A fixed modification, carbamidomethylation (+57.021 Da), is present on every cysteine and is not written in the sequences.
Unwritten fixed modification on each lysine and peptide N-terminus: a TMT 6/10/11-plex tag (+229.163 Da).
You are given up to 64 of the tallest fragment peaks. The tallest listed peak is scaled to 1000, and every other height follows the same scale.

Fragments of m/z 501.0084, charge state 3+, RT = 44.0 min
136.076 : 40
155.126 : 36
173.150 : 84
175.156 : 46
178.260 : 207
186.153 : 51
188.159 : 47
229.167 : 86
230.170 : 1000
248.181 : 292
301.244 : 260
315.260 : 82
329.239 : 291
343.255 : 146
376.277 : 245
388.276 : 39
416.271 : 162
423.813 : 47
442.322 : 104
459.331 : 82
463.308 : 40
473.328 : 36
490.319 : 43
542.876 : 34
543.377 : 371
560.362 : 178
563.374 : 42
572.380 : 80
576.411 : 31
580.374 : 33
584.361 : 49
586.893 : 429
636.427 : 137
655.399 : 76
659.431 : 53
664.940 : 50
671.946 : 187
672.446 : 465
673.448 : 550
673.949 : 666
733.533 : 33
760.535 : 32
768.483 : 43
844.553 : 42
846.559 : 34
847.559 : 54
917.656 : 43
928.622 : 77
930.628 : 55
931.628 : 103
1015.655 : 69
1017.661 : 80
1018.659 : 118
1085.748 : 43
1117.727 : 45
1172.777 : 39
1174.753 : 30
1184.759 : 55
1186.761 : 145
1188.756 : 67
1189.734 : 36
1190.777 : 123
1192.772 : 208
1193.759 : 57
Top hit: VSPAALKK (fair); VSPAAIKK (speculative)
The I/L forms fit the peaks equally well.
Observed mass: 1500.003 Da
Peak assignments (best match):
* 230.17 = intact tag
* 301.24 = a1
* 329.24 = b1
* 376.28 = y1
* 388.28 = a2
* 416.27 = b2
* 423.81 = y3(2+)
* 459.33 = y4(2+)
* 543.38 = y6(2+)
* 563.37 = b7(2+)
* 584.36 = b4
* 586.89 = y7(2+)
* 655.40 = b5
* 733.53 = y2
* 768.48 = b6
* 917.66 = y4
* 1085.75 = y6
* 1172.78 = y7

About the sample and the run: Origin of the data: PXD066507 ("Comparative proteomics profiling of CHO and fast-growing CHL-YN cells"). Species of origin: Cricetulus griseus. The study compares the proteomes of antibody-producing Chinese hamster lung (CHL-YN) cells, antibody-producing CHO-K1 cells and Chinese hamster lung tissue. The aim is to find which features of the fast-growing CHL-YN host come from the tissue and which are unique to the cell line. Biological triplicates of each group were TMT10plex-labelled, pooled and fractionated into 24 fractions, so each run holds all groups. Sample details: tmt channels: CHO-K1-IgG cells, CHL-YN-IgG cells, lung tissue (triplicates); fraction: 23. The digesting enzyme was trypsin. Tandem mass spectra were obtained on Orbitrap Fusion Lumos by means of HCD fragmentation.